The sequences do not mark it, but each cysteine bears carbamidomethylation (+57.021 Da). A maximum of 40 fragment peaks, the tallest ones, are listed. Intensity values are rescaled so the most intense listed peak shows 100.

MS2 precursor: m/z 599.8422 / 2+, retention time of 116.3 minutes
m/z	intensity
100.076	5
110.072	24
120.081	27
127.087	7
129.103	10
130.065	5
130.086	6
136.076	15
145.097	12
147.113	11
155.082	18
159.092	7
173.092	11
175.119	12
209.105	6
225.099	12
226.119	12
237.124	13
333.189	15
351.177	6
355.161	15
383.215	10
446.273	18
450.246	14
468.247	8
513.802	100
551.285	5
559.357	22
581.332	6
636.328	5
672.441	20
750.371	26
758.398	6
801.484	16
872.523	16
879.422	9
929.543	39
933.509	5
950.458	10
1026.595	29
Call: ATPGAELLLGTR - high
PTMs: none
Elemental formula: C52H91N15O17
Observed mass: 1197.670 Da
Fragment matches: 513.80: y10 2+; 929.54: y9; 1026.60: y10; 559.36: y5; 672.44: y6; 446.27: y4; 155.08: b2-H2O; 801.48: y7; 872.52: y8; 333.19: y3; 355.16: internal PGAE; 226.12: internal PGA; 175.12: y1; 145.10: a2; 173.09: b2; 468.25: internal PGAEL; 581.33: internal PGAELL
Likely also present: AHAAVWNVAEAQADFAK, 3+, precursor 600.30. Ions: 147.11: y1; 209.11: b2; 351.18: b4; 450.25: b5; 551.29: y5; 636.33: b6; 750.37: b7; 879.42: y8; 950.46: y9

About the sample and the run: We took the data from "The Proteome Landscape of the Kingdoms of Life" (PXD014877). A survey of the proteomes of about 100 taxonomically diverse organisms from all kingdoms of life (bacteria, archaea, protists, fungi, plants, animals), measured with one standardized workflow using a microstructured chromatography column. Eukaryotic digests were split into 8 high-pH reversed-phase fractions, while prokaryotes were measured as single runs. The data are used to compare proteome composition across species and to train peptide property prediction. Sample details: organism: Gallus gallus; fraction: high-pH fraction 7. The proteins were cleaved with trypsin. Acquisition: HCD on Q Exactive.